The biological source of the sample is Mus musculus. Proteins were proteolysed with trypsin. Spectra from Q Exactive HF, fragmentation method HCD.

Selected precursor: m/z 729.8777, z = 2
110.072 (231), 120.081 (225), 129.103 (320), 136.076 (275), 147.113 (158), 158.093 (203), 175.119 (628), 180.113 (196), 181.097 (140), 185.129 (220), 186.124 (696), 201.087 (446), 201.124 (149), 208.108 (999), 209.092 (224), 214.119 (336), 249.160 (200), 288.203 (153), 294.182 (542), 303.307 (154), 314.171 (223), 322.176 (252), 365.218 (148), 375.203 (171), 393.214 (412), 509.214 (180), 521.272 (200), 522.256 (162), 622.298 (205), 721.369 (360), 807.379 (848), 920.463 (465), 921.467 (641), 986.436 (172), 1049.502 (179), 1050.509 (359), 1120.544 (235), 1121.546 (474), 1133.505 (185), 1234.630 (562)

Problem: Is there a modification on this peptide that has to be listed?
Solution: Yes: carbamidomethylation on C10.

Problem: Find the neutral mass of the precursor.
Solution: 1457.741 Da, the result of (m/z minus 1.00728) times 2.

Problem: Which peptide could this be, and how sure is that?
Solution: QPIAEIGQIC[Carbamidomethyl]SSR - almost certain

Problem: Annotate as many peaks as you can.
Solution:
158.093	y1-NH3
175.119	y1
185.129	internal IA
201.087	internal AE
208.108	b2-H2O
209.092	b2-NH3
314.171	internal IAE
322.176	b3-NH3
393.214	b4-NH3
509.214	y4
521.272	b5-H2O
522.256	b5-NH3
622.298	y5
807.379	y7
920.463	y8
1049.502	y9
1120.544	y10

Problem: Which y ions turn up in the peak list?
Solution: y1, y4, y5, y7, y8, y9 and y10.

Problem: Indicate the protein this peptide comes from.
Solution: Cysteine desulfurase (Nfs1, Q9Z1J3), residues 215 to 227.